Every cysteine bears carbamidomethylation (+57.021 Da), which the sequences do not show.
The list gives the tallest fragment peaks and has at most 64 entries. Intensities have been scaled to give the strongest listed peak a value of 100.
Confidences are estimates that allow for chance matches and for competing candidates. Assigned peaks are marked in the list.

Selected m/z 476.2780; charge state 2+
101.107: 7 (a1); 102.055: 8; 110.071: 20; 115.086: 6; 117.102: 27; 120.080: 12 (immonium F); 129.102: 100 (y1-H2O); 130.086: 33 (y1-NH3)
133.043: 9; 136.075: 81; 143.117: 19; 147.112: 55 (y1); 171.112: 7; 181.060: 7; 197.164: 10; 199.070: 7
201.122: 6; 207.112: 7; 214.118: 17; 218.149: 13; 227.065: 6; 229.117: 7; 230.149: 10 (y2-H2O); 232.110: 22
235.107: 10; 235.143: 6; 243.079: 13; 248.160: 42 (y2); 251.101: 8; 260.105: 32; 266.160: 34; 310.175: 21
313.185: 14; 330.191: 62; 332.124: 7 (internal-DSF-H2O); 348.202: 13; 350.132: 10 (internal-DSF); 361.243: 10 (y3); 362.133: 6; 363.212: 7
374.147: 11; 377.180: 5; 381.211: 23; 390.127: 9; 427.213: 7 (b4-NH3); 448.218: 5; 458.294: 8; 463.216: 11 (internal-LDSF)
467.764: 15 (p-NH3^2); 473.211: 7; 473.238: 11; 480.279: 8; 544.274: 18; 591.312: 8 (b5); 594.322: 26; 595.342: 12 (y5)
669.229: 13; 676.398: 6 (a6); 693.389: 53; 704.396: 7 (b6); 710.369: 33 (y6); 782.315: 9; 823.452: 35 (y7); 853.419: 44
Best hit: KLDSFITK (confidence 0.99)
Modified residues: none
Calculated monoisotopic mass: 950.5437 Da
Precursor mass error: -2.3 ppm
Cleavages seen: 6 of 7
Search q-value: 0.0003

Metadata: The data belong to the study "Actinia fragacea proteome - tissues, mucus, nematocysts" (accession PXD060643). The sample was sourced from Actinia fragacea. Proteins were cut into peptides with trypsin. Fragment spectra were generated by HCD and measured on Q Exactive HF.